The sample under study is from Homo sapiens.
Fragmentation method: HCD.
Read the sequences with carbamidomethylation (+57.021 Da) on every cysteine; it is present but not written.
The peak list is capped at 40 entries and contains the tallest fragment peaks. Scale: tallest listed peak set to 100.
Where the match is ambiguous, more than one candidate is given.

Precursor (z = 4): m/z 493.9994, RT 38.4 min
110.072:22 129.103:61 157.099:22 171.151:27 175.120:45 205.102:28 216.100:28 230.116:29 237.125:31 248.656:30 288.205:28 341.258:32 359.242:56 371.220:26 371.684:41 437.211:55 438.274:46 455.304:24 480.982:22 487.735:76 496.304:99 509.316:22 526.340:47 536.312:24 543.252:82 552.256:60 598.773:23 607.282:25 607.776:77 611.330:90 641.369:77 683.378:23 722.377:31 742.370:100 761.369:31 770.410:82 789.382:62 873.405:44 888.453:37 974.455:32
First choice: KVLNADTQETMMDHALR
Certainty: secure
Modifications: none; Calculated monoisotopic mass: 1971.9506 Da; Precursor error: +9.0 ppm; Intensity explained: 69%; Cleavages seen: 13 of 16; Protein's organism: Homo sapiens; Residues the ladder does not order: K1-L3, T7-Q8
Peak annotations: 110.072 imm(H); 175.120 y1; 230.116 int TQ; 248.656 y4(2+); 288.205 y2; 341.258 b3; 359.242 y3; 371.684 y6(2+); 437.211 y7(2+); 438.274 b4-NH3; 455.304 b4; 487.735 y8(2+); 496.304 y4; 509.316 b5-NH3; 526.340 b5; 543.252 y9-H2O(2+); 552.256 y9(2+); 607.282 y10-H2O(2+); 607.776 y10-NH3(2+); 611.330 y5; 641.369 b6; 742.370 y6; 873.405 y7; 974.455 y8